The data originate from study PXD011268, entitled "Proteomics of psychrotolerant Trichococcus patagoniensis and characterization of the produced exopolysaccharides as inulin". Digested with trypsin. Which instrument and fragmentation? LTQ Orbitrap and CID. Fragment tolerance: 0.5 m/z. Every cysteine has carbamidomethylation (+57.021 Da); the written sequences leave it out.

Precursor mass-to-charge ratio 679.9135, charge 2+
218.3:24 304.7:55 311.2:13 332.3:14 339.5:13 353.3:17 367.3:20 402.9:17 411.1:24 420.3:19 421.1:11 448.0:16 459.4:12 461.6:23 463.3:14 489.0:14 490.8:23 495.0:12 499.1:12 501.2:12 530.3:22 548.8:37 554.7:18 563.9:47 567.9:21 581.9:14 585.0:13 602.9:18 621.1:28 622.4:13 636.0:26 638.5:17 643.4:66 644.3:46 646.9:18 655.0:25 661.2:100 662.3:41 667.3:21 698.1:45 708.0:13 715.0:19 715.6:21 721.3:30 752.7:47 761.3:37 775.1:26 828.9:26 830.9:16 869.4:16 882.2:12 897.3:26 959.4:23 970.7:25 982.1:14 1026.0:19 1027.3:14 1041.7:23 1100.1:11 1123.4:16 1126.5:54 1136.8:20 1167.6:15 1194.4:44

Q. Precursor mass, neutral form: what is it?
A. Applying (m/z − 1.00728) × 2 yields 1357.812 Da.

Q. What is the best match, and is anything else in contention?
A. TMVGTLLLAAAGLK (near certain, 99%)

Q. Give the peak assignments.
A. b_3 332.3 | y_5 459.4 | y_6 530.3 | y_12(2+) 563.9 | y_7 643.4 | y_10 970.7 | y_12 1126.5

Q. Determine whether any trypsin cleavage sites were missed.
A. None.

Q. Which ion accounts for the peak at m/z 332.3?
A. That peak, m/z 332.3, is b_3: the first 3 residues (TMV), charge 1+.